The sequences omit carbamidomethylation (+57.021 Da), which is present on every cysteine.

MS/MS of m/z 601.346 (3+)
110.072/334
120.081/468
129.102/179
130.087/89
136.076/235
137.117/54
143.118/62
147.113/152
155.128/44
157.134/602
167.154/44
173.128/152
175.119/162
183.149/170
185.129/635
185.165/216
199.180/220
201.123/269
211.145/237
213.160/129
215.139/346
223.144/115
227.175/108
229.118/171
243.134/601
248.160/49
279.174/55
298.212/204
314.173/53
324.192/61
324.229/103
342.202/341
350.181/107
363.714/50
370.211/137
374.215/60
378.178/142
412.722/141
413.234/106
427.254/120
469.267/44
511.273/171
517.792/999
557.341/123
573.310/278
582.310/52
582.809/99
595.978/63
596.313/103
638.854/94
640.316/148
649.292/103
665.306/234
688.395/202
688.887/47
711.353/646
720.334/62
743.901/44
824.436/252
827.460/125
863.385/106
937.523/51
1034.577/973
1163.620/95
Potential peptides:
  ALIEVLQ[Deamidated]PLIAEHQAR 99%
Mods: deamidation on Q7
Calculated monoisotopic mass: 1801.0098 Da
Share of listed intensity explained: 74%
Bonds covered: 13 of 15
Taxon: Homo sapiens
Order taken from the database: A1-L2, Q14-A15
Peak identities: 517.792 -> y9^2+, 1034.577 -> y9, 711.353 -> y6, 185.129 -> b2, 157.134 -> a2, 243.134 -> internal-IE, 215.139 -> internal-IE-28, 342.202 -> internal-IEV, 110.072 -> immonium H, 573.310 -> y10-18^2+, 201.123 -> internal-EV-28, 824.436 -> y7, 211.145 -> internal-PL, 199.180 -> internal-LI-28, 185.165 -> internal-VL-28, 298.212 -> b3, 688.395 -> y12^2+, 229.118 -> internal-EV, 511.273 -> y4, 183.149 -> internal-PL-28, 175.119 -> y1, 640.316 -> y5, 412.722 -> y7^2+, 213.160 -> internal-VL, 427.254 -> b4, 227.175 -> internal-LI, 324.229 -> internal-PLI, 1163.620 -> y10, 638.854 -> y11^2+, 324.192 -> internal-IEV-18, 374.215 -> y3, 314.173 -> internal-IAE, 582.310 -> y10^2+, 937.523 -> y8, 743.901 -> y13-18^2+, 469.267 -> y8^2+

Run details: The sample originates from Homo sapiens. Sample conditions: material: formalin-fixed paraffin-embedded tumor tissue; clinical group: diffuse large B-cell lymphoma; mixed: patient tumor and super-SILAC cell line standard; extract: tryptic peptides, strong anion exchange fractionation. Protease used: trypsin. Fragmentation technique: HCD.